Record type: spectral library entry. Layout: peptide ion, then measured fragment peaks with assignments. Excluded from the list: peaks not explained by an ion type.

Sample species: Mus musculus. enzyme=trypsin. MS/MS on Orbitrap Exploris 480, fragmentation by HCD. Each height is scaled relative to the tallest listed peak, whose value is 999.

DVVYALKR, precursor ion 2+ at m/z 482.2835
136.08 185 immonium Y
175.12 233 y_1
187.11 928 a_2
215.10 674 b_2
314.17 176 b_3
375.24 261 y_6^2
416.30 192 y_3
487.34 501 y_4
650.40 999 y_5
749.47 875 y_6
ID confidence: 0.99